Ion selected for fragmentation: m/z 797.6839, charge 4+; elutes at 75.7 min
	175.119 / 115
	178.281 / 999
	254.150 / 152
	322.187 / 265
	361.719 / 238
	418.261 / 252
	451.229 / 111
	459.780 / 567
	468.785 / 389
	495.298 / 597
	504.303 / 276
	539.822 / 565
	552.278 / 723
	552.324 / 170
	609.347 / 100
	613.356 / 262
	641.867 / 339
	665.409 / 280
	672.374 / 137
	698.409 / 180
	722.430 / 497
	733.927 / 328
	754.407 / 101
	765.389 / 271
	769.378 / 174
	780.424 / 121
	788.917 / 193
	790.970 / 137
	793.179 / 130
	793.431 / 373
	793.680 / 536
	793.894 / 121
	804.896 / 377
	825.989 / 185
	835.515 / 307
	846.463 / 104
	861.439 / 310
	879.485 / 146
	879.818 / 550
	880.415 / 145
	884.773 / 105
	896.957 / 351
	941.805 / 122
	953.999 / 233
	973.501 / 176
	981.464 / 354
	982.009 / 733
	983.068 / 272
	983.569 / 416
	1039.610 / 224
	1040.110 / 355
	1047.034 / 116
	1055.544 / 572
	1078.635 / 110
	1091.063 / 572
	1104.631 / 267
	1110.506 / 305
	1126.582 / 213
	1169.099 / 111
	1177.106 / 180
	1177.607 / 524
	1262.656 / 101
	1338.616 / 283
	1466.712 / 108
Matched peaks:
175.119,y1 +R
322.187,y2 +F
451.229,y3 +E
552.278,y4 +T
765.389,y6 +NV
880.415,y7 +D
981.464,y8 +T
1110.506,y9 +E
1338.616,y11 +DI
1466.712,y12 +K
769.378,y13 2+ +A
804.896,y14 2+ +A
861.439,y15 2+ +L
896.957,y16 2+ +A
982.009,y18 2+ +GL
1055.544,y19 2+ +F
1091.063,y20 2+ +A
1126.582,y21 2+ +A
1177.106,y22 2+ +T
552.324,b6
665.409,b7 +I
722.430,b8 +G
361.719,b8 2+
835.515,b9 +I
418.261,b9 2+
468.785,b10 2+ +T
504.303,b11 2+ +A
1078.635,b12 +A
539.822,b12 2+
613.356,b13 2+ +F
641.867,b14 2+ +G
698.409,b15 2+ +L
733.927,b16 2+ +A
825.989,b18 2+ +LA
983.068,b21 2+ +AKD
1039.610,b22 2+ +I
846.463,b26 3+
879.485,b27 3+ +V
973.501,y18-NH3 2+
1047.034,y19-NH3 2+
459.780,b10-H2O 2+
495.298,b11-H2O 2+
793.179,parent-H2O 4+
793.431,parent-NH3 4+
793.680,parent-NH3 4+ iso1
983.569,b21 2+ iso1
1040.110,b22 2+ iso1
Proposed sequence: VRGAPAIGITAAFGLALAAKDIETDNVTEFR - confident, 99%
Mods: none
Theoretical neutral mass: 3186.7037 Da
Intensity explained: 78%
Taxon: Bacillus subtilis
Observed mass: 3186.706 Da

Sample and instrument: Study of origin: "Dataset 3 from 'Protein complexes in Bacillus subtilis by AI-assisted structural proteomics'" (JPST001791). The material is from Bacillus subtilis subsp. subtilis str. 168. Conditions of this sample: strain: 168; material: cells, soluble proteome; treatment: in-cell crosslinking with DSSO; extract: crosslinked peptides enriched by cation exchange and size exclusion chromatography. Peptides were generated by digestion with trypsin. Note that the instrument was Orbitrap Fusion Lumos.